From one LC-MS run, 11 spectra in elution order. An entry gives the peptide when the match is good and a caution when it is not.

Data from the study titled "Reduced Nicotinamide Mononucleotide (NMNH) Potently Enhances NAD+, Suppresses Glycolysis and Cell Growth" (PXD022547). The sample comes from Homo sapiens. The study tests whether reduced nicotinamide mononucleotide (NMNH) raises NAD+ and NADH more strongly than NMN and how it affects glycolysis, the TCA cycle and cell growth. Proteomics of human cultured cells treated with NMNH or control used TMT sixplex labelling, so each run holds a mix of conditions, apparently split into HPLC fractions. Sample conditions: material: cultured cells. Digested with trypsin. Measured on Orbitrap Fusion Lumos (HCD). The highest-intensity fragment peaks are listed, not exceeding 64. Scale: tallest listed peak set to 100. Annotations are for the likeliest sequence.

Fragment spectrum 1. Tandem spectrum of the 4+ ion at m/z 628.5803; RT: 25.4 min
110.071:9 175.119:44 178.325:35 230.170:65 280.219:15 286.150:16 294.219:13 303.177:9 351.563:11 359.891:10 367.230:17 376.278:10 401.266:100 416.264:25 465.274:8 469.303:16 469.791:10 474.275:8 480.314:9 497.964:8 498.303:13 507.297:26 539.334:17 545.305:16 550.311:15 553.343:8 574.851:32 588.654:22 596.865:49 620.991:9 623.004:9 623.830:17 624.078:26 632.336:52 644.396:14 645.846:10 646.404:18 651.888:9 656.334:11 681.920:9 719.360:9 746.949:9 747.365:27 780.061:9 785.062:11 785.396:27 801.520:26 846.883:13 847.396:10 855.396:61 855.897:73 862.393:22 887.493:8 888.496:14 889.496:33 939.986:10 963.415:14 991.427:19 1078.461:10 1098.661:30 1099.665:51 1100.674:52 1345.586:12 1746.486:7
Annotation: H immonium (110.07); y1 (175.12); cleaved tag (230.17); y2-NH3 (286.15); b1++ (294.22); y2 (303.18); b3++ (401.27); y3 (416.26); b4++ (469.79); b10+++ (507.30); b5-NH3++ (539.33); y4 (545.31); b11+++ (550.31); b6-NH3++ (574.85); b12+++ (588.65); p-H2O++++ (623.83); p-NH3++++ (624.08); y5 (632.34); b8-NH3++ (651.89); y6 (747.37); b3 (801.52); y15-NH3++ (846.88); y15++ (855.40); y15++ isotope (855.90); y7 (862.39); b13++ (939.99); y8 (991.43); y12 (1345.59)
Leading candidate: (+229.16)-K(+229.16)VDHRAPGAEEDDSELQR selected as M+1, firm
Species: Homo sapiens
Measured neutral mass: 2510.292 Da (M+1 peak)
Stretches of unproven order: V2-D3, R5-A6, P7-E10

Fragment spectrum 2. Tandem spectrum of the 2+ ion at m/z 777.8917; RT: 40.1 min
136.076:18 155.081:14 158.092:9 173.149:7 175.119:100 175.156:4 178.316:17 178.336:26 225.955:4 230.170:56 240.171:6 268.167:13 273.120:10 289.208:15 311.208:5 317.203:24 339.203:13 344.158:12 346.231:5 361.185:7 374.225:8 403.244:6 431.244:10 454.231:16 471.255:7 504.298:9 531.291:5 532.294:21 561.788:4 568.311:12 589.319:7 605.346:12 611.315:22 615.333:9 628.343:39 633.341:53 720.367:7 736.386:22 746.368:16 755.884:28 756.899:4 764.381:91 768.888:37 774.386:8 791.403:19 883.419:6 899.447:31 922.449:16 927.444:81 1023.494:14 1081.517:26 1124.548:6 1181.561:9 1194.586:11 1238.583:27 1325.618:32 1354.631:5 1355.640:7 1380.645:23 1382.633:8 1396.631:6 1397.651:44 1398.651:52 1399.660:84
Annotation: Y immonium (136.08); internal-PG (155.08); y1-NH3 (158.09); y1 (175.12); cleaved tag (230.17); internal-PGI (268.17); y2-NH3 (273.12); a1 (289.21); b1 (317.20); internal-PGIA (339.20); y3-NH3 (344.16); a2 (346.23); y3 (361.19); b2 (374.23); a3 (403.24); b3 (431.24); internal-PGIAD (454.23); a4 (504.30); y5 (531.29); b4 (532.29); a5 (605.35); y6-NH3 (611.32); b5-H2O (615.33); y6 (628.34); b5 (633.34); a6 (736.39); b6-H2O (746.37); b6 (764.38); p-H2O++ (768.89); y7-NH3 (774.39); y7 (791.40); a7 (899.45); y8 (922.45); b7 (927.44); y9 (1023.49); b9 (1081.52); y10 (1124.55); y11 (1181.56); b10 (1194.59); y12 (1238.58)
Leading candidate: (+229.16)-SGGTTMYPGIADR, firm
Measured neutral mass: 1553.769 Da
Cleavage: one end was not made by the enzyme
Stretches of unproven order: A11-D12

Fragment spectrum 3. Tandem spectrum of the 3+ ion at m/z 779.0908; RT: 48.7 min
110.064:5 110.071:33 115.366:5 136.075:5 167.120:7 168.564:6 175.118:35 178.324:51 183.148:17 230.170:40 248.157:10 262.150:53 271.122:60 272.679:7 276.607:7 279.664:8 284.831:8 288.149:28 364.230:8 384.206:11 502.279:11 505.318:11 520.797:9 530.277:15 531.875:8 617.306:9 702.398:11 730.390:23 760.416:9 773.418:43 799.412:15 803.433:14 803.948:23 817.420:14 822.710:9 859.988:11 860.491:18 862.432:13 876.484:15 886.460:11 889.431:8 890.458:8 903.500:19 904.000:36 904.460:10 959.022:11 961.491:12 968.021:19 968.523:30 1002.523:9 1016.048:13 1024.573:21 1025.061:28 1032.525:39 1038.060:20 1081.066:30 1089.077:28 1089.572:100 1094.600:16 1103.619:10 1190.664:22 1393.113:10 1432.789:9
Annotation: y1 (175.12); cleaved tag (230.17); y2 (262.15); b2-NH3 (271.12); b2 (288.15); b3-NH3 (384.21); a4 (502.28); b4 (530.28); b5 (617.31); a6 (702.40); b6 (730.39); p-NH3+++ (773.42); b7-H2O (799.41); y12++ (803.43); b7 (817.42); y13++ (859.99); y13++ isotope (860.49); b8-H2O (886.46); y14++ (903.50); y14++ isotope (904.00); b8 (904.46); y15-H2O++ (959.02); y15++ (968.02); y15++ isotope (968.52); y16-NH3++ (1016.05); y16++ (1024.57); b9 (1032.53); b17++ (1081.07); y7 (1103.62); y8 (1190.66)
Leading candidate: MRIESLSSQLSNLQK(+229.16)ESR, firm
Species: Homo sapiens
Measured neutral mass: 2334.251 Da
Stretches of unproven order: M1-R2, N12-E16

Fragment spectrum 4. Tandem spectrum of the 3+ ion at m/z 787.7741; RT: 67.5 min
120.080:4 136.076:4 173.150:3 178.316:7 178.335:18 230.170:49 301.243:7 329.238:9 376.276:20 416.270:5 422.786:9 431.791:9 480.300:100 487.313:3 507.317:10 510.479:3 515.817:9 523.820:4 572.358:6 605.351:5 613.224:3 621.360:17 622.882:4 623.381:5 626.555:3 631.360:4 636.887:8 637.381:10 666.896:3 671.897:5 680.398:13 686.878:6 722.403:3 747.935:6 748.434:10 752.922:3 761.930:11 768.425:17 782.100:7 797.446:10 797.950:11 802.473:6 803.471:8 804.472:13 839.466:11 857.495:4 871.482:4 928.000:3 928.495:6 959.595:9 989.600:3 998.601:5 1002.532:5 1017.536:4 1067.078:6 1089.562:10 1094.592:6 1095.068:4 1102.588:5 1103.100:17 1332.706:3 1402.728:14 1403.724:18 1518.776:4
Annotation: F immonium (120.08); Y immonium (136.08); cleaved tag (230.17); a1 (301.24); b1 (329.24); y1 (376.28); b2 (416.27); b4++ (422.79); b5++ (480.30); b3 (487.31); y2 (507.32); b6++ (515.82); b7++ (572.36); y3 (621.36); internal-SAK(+229.16)N(+0.98) (631.36); b8++ (636.89); b9++ (680.40); b10-H2O++ (752.92); b10++ (761.93); y4 (768.43); p-NH3+++ (782.10); b11++ (797.45); b11++ isotope (797.95); y5 (839.47); b13++ (928.00); b13++ isotope (928.50); b5 (959.60); y6 (1002.53); y7 (1089.56); y10 (1402.73); y10 isotope (1403.72)
Leading candidate: (+229.16)-VSAK(+229.16)N(+0.98)ALESYAFNMK(+229.16), firm
Species: Homo sapiens
Measured neutral mass: 2360.300 Da
Stretches of unproven order: none

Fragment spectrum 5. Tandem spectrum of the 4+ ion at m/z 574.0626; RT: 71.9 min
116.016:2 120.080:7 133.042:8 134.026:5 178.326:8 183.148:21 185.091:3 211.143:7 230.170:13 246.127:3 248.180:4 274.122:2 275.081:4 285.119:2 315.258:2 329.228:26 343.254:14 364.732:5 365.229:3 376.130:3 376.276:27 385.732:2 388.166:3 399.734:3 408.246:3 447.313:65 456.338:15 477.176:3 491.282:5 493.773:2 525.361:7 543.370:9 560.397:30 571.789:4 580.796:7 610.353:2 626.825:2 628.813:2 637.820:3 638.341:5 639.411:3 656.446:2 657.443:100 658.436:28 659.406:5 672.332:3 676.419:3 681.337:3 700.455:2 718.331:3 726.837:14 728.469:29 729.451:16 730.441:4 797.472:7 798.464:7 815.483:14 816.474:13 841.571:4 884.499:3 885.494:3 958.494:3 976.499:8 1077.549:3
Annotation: C(cam) immonium (133.04); internal-PL-CO (183.15); internal-PL (211.14); cleaved tag (230.17); internal-C(+57.02)L-CO (246.13); internal-C(+57.02)L (274.12); a1 (315.26); y4++ (329.23); b1 (343.25); y1 (376.28); y2 (447.31); b2 (456.34); b3-H2O (525.36); b3 (543.37); y3 (560.40); y4 (657.44); b6-H2O (797.47); b6 (815.48); y6 (841.57); b7-NH3 (958.49)
Leading candidate: (+229.16)-IISNASC(+57.02)TTN(+0.98)C(+57.02)LAPLAK(+229.16), fair; else (+229.16)-IISN(+0.98)ASC(+57.02)TTNC(+57.02)LAPLAK(+229.16), speculative
Same sequence; the site is what is uncertain.
Species: Homo sapiens
Measured neutral mass: 2292.221 Da

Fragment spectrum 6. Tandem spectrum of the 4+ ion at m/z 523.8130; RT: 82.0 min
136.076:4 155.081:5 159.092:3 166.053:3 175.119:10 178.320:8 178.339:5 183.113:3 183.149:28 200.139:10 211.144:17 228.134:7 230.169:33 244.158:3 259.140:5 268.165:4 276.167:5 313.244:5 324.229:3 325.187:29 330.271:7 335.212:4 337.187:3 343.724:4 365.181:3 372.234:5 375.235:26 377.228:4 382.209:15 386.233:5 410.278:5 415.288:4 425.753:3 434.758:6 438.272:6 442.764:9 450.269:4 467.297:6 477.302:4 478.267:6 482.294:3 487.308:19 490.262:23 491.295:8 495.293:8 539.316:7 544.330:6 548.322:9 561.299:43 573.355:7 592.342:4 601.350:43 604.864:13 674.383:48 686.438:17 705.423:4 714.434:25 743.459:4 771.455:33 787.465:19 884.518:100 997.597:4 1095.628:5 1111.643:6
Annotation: internal-GP (155.08); y1 (175.12); internal-PL-CO (183.15); internal-LN-CO (200.14); internal-PL (211.14); internal-LN (228.13); cleaved tag (230.17); b2++ (244.16); y2-NH3 (259.14); internal-LGP (268.17); y2 (276.17); internal-IPL (324.23); internal-PLN (325.19); a1 (330.27); y3 (375.24); b6-H2O++ (377.23); internal-GPLN (382.21); b6++ (386.23); b7-H2O++ (425.75); b7++ (434.76); internal-PLNI (438.27); y8++ (442.76); b8-H2O++ (482.29); b2 (487.31); y4 (490.26); b8++ (491.30); b9-H2O++ (539.32); b3 (544.33); b9++ (548.32); y5 (561.30); a4 (573.36); b4 (601.35); b10++ (604.86); y6 (674.38); a5 (686.44); b5 (714.43); a6 (743.46); b6 (771.46); y7 (787.47); y8 (884.52); y9 (997.60); b9 (1095.63); y10 (1111.64)
Leading candidate: K(+229.16)EGGLGPLNIPLLADVTR, firm
Species: Homo sapiens
Measured neutral mass: 2091.223 Da
Stretches of unproven order: K1-E2

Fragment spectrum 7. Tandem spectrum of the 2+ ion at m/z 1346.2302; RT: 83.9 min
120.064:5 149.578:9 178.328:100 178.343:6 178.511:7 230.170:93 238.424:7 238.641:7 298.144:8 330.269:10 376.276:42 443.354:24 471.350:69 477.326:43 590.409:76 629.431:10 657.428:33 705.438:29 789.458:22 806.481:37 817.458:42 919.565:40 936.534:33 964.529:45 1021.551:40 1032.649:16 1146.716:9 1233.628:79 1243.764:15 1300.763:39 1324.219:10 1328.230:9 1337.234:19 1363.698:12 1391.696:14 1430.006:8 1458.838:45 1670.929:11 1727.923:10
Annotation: cleaved tag (230.17); a1 (330.27); y1 (376.28); a2 (443.35); b2 (471.35); y2 (477.33); y3 (590.41); a3 (629.43); b3 (657.43); y4 (705.44); y5-NH3 (789.46); y5 (806.48); b4 (817.46); y6 (919.57); a5 (936.53); b5 (964.53); b6 (1021.55); y7 (1032.65); b8 (1233.63); y10 (1300.76); p-H2O++ (1337.23); a10 (1363.70); b10 (1391.70); y12 (1458.84); y14 (1670.93); y15 (1727.92)
Leading candidate: K(+229.16)IWC(+57.02)FGPDGTGPNILTDITK(+229.16), firm
Species: Homo sapiens
Measured neutral mass: 2690.446 Da
Stretches of unproven order: K1-I2, P7-D8, G9-T10, G11-N13

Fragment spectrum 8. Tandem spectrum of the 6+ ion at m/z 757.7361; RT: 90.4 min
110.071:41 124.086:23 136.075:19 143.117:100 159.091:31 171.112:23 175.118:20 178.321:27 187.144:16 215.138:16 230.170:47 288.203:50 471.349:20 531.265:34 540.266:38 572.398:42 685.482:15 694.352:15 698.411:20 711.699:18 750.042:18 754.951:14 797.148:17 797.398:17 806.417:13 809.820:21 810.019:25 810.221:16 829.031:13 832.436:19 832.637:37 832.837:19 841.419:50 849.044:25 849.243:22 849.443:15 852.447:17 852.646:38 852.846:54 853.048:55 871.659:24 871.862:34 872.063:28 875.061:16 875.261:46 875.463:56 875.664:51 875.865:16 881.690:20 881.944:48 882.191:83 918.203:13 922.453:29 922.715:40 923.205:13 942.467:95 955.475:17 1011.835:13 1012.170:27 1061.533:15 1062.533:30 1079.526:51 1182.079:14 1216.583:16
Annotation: H immonium (110.07); Y immonium (136.08); a2 (143.12); W immonium (159.09); b2 (171.11); y1 (175.12); cleaved tag (230.17); y2 (288.20); y8-H2O++ (531.27); y8++ (540.27); internal-TLK(+229.16) (572.40); internal-LTLK(+229.16) (685.48); y5 (694.35); y14+++ (711.70); y15+++ (750.04); y6 (841.42); y7 (942.47); y8 (1079.53); y16++ (1182.08); y9 (1216.58)
Leading candidate: GILTLK(+229.16)YPIEHGIITNWDDMEK(+229.16)IWHHTFYNELR, good
Measured neutral mass: 4540.373 Da
Stretches of unproven order: G1-I2, L3-W17, M20-W24, Y29-E31

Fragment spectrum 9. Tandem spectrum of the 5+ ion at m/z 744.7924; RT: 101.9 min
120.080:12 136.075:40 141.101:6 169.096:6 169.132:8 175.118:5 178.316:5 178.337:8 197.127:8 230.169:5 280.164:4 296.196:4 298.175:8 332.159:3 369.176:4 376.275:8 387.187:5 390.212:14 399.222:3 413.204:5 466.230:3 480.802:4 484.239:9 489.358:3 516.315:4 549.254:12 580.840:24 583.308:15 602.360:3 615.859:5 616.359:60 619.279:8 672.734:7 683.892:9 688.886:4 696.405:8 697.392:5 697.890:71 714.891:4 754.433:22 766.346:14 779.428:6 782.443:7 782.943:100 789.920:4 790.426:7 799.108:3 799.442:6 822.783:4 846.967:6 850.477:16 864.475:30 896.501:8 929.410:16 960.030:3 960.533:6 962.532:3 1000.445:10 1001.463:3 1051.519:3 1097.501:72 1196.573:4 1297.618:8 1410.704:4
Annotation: F immonium (120.08); Y immonium (136.08); internal-PA-CO (141.10); internal-PA (169.10); internal-PV-CO (169.13); y1 (175.12); internal-PV (197.13); cleaved tag (230.17); internal-PVT-H2O (280.16); internal-PVT (298.18); internal-PAY (332.16); internal-VTN(+0.98)A (387.19); y3 (390.21); internal-N(+0.98)AVI (399.22); internal-PVTN(+0.98) (413.20); b4++ (480.80); internal-PVTN(+0.98)A (484.24); b5++ (516.32); y9++ (549.25); b6++ (580.84); internal-PVTN(+0.98)AV (583.31); b7++ (616.36); y5 (619.28); b8-H2O++ (688.89); b8++ (697.89); b9++ (754.43); y6 (766.35); b10++ (782.94); b11++ (864.48); y7 (929.41); b13++ (962.53); y8 (1000.45); y9 (1097.50); y10 (1196.57); y11 (1297.62); y12 (1410.70)
Leading candidate: (+229.16)-MK(+229.16)EIAEAYLGYPVTN(+0.98)AVITVPAYFNDSQR, good
Species: Homo sapiens
Measured neutral mass: 3718.926 Da
Stretches of unproven order: M1-I4, P12-V13, T14-V17, N25-D26, S27-Q28

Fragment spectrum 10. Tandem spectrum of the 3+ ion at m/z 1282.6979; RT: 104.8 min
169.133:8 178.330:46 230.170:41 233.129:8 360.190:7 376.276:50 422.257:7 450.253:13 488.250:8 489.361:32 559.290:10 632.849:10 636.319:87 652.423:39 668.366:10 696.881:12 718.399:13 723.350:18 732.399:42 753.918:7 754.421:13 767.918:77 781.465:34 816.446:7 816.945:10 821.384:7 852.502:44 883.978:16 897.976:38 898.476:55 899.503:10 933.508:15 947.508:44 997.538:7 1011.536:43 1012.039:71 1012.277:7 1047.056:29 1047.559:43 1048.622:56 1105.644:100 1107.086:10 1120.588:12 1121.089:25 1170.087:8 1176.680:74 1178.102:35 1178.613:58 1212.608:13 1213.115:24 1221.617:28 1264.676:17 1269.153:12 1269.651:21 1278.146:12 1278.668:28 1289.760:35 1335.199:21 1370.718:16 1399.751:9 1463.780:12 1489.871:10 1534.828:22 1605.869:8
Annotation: cleaved tag (230.17); internal-PYV (360.19); y1 (376.28); a2 (422.26); b2 (450.25); internal-PYVQ (488.25); y2 (489.36); internal-PYVQA (559.29); b8++ (632.85); b4 (636.32); y3 (652.42); b9++ (668.37); b10++ (696.88); b5 (723.35); b11++ (732.40); b12++ (767.92); y4 (781.47); b13++ (816.45); b13++ isotope (816.95); y5 (852.50); b14++ (897.98); b14++ isotope (898.48); b15++ (947.51); b16++ (1011.54); b16++ isotope (1012.04); b17++ (1047.06); b17++ isotope (1047.56); y7 (1048.62); y8 (1105.64); b18++ (1120.59); b18++ isotope (1121.09); y9 (1176.68); b19++ (1178.10); b19++ isotope (1178.61); b20-H2O++ (1212.61); b20-NH3++ (1213.12); b20++ (1221.62); b21-H2O++ (1269.15); b21-NH3++ (1269.65); y10 (1289.76); b11 (1463.78); y12 (1489.87); b12 (1534.83)
Leading candidate: (+229.16)-GYADSPSK(+229.16)AGAAPYVQAFDSLLAGPVAEYLK(+229.16) selected as M+2, firm
Species: Homo sapiens
Measured neutral mass: 3845.072 Da (M+2 peak)
Stretches of unproven order: G1-Y2, A3-D4, P6-K8, P25-V26

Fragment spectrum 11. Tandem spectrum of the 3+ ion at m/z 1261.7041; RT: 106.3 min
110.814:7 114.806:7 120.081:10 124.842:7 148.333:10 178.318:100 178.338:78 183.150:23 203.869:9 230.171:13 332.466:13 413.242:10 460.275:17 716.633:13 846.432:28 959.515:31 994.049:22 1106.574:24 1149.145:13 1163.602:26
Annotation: F immonium (120.08); cleaved tag (230.17); b2 (460.28); b5 (846.43); b6 (959.52); y15++ (994.05); b7 (1106.57); b8 (1163.60)
Leading candidate: (+229.16)-VMQEEIFGPILPIVPVK(+229.16)NVDEAINFINER selected as M+1, tentative
Measured neutral mass: 3782.090 Da (M+1 peak)